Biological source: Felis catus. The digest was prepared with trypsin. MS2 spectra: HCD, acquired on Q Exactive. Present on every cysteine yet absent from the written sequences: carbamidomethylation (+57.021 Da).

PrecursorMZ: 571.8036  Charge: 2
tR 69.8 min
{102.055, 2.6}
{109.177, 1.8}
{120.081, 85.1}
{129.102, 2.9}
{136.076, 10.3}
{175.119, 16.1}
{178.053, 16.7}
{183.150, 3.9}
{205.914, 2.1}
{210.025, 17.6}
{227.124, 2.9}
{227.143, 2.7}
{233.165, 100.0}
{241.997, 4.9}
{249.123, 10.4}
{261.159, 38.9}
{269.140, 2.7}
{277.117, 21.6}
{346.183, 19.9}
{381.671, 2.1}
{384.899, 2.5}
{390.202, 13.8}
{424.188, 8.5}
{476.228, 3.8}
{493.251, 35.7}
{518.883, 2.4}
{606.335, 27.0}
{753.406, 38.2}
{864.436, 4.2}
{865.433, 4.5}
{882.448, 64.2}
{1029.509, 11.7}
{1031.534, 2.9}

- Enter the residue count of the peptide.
  It contains 9 residues.

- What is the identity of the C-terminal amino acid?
  Arginine, R.

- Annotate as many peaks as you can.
  233.17 [a2], 120.08 [imm(F)], 882.45 [y7], 261.16 [b2], 753.41 [y6], 493.25 [y4], 606.34 [y5], 277.12 [int FE], 346.18 [y3], 175.12 [y1], 390.20 [b3], 1029.51 [y8], 249.12 [int FE-CO], 424.19 [int FEF], 865.43 [y7-H2O+i], 864.44 [y7-H2O], 476.23 [y4-NH3], 102.06 [imm(E)]

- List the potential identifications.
  LFEFLFGNR
Conf.: 0.99

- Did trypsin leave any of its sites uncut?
  Missed cleavages: none.

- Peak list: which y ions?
  y1, y3, y4, y5, y6, y7 and y8.